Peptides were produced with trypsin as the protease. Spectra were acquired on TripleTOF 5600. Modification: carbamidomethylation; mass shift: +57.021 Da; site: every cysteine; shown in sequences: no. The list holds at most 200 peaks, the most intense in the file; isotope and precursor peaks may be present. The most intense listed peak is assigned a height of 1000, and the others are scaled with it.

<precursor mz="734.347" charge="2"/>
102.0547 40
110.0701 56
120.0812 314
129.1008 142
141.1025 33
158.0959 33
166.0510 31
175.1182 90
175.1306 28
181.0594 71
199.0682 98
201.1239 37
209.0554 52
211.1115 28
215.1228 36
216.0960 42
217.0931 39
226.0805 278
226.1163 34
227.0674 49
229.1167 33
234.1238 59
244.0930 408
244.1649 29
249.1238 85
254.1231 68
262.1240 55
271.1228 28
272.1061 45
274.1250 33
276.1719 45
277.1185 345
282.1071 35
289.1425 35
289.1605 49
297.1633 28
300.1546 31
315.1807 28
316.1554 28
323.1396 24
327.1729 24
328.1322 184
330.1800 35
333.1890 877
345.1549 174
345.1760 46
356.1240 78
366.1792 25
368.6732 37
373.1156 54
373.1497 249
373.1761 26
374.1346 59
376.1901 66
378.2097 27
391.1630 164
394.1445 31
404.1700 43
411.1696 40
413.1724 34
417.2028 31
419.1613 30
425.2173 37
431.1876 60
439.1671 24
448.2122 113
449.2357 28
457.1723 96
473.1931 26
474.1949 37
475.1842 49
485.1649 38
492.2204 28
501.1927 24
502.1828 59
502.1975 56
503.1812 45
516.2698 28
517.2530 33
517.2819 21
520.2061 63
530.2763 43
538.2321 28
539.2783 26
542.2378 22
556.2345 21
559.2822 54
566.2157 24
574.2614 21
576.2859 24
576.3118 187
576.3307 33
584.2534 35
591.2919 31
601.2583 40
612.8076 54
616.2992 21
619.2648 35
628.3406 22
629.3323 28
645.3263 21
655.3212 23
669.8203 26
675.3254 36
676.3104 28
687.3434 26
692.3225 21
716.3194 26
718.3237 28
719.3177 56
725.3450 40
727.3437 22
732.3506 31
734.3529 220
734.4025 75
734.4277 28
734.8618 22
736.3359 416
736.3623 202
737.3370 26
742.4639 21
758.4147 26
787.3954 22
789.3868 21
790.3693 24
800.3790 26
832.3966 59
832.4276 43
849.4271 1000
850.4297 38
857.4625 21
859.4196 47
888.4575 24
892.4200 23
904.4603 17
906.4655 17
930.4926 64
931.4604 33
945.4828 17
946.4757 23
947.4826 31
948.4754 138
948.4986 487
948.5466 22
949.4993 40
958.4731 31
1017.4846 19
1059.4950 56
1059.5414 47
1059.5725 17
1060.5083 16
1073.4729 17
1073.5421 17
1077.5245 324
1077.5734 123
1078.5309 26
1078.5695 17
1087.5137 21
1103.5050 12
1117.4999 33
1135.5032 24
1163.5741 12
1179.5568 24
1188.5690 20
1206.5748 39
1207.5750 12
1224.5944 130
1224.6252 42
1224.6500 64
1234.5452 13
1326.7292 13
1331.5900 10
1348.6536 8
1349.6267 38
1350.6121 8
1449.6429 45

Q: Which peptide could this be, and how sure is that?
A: ENFEVLCKDGTR
Match probability: 0.99

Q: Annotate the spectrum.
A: 849.43 [y7], 333.19 [y3], 948.50 [y8], 736.34 [y6], 244.09 [b2], 277.12 [int(FE)], 1077.52 [y9], 120.08 [imm F], 226.08 [b2-H2O], 373.15 [b3-H2O], 734.35 [precursor^2+], 576.31 [y5], 391.16 [b3], 1224.59 [y10], 448.21 [y4], 175.12 [y1], 249.12 [int(FE-CO)], 376.19 [int(FEV)], 930.49 [y8-H2O], 520.21 [b4], 431.19 [y4-NH3], 374.13 [b3-NH3], 832.40 [y7-NH3], 719.32 [y6-NH3], 502.20 [b4-H2O], 559.28 [y5-NH3], 612.81 [y10^2+], 227.07 [b2-NH3], 1059.54 [y9-H2O], 276.17 [y2], 530.28 [y9-H2O^2+], 216.10 [a2], 601.26 [b5-H2O], 949.50 [y8 iso1], 725.35 [precursor-H2O^2+], 102.05 [a1], 1206.57 [y10-H2O], 850.43 [y7 iso1], 368.67 [y6^2+], 425.22 [y7^2+], 201.12 [int(EV-CO)], 619.26 [b5], 1117.50 [b9-H2O], 274.13 [int(LC)], 229.12 [int(EV)], 931.46 [y8-NH3], 732.35 [b6], 316.16 [y3-NH3], 718.32 [y6-H2O], 315.18 [y3-H2O], 737.34 [y6 iso1], 539.28 [y9^2+], 669.82 [y11^2+], 1078.53 [y9 iso1], 1135.50 [b9], 1207.58 [y10-H2O iso1]

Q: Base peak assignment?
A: The identity of the m/z 849.4271 peak is y7: the last 7 residues (LCKDGTR), charge 1+.